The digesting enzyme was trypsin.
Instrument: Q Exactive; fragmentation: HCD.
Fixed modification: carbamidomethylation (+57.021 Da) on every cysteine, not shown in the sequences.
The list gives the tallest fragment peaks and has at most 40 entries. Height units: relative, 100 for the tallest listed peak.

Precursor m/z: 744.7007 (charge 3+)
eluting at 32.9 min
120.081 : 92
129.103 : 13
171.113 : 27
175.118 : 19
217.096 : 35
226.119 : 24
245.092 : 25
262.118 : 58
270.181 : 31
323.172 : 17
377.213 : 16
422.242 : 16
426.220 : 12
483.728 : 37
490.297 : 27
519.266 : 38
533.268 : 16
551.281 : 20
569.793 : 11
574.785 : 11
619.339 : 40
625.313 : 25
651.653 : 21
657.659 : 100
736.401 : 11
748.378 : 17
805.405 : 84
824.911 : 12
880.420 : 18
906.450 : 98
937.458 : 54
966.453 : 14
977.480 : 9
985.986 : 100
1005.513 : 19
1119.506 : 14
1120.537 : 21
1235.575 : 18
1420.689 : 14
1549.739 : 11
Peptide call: FNPPQVEGKDDVTGEELTTR
Certainty: 0.99
PTMs: none
Monoisotopic mass: 2231.0706 Da
Precursor error: +4.3 ppm
Stretches of unproven order: F1-N2, P4-Q5, G8-K9
Peak identities:
175.118: y1
377.213: y3
490.297: y4
619.339: y5
748.378: y6
805.405: y7
906.450: y8
1005.513: y9
1120.537: y10
1235.575: y11
1420.689: y13
1549.739: y14
824.911: y15++
937.458: y17++
985.986: y18++
657.659: y18+++
262.118: b2
880.420: y16-NH3++
977.480: y18-NH3++
245.092: b2-NH3
226.119: PQ internal
323.172: PPQ internal
422.242: PPQV internal
551.281: PPQVE internal
120.081: imm F